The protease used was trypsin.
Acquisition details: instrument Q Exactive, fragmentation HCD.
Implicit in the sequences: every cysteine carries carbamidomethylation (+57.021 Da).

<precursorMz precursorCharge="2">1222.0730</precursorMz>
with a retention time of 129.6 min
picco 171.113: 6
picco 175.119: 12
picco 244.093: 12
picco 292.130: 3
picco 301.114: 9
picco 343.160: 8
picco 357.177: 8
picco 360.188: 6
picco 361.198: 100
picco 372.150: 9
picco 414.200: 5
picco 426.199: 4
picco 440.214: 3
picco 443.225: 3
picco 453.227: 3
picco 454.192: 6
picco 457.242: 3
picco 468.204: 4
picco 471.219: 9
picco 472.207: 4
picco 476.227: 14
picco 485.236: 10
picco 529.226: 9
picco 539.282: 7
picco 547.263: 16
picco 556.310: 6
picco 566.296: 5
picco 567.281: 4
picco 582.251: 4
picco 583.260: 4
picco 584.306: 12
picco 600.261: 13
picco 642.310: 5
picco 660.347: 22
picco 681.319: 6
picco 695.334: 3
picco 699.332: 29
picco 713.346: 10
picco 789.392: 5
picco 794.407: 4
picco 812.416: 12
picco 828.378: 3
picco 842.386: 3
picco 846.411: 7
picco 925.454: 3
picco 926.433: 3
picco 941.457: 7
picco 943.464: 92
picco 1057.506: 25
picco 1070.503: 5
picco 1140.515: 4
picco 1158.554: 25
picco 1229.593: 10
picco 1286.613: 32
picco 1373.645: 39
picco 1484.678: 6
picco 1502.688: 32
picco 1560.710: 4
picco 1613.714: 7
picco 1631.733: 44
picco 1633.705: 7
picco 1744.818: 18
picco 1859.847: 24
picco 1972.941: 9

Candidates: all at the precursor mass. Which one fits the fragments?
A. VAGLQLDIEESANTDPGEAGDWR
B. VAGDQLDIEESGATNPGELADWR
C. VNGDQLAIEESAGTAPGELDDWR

Option B: VAGDQLDIEESGATNPGELADWR.

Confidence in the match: 99%
Fragment matches: 171.113 (b2); 175.119 (y1); 244.093 (internal DQ); 301.114 (internal GDQ); 343.160 (b4); 357.177 (internal DQL); 361.198 (y2); 372.150 (internal AGDQ); 414.200 (internal GDQL); 443.225 (a5); 454.192 (b5-17); 471.219 (b5); 472.207 (internal DQLD); 476.227 (y3); 547.263 (y4); 556.310 (a6); 566.296 (b6-18); 567.281 (b6-17); 584.306 (b6); 660.347 (y5); 681.319 (b7-18); 699.332 (b7); 789.392 (y6); 794.407 (b8-18); 812.416 (b8); 846.411 (y7); 925.454 (y8-18); 926.433 (y8-17); 941.457 (b9); 943.464 (y8); 1057.506 (y9); 1070.503 (b10); 1140.515 (b11-17); 1158.554 (y10); 1229.593 (y11); 1286.613 (y12); 1373.645 (y13); 1484.678 (y14-18); 1502.688 (y14); 1613.714 (y15-18); 1631.733 (y15); 1744.818 (y16); 1859.847 (y17); 1972.941 (y18)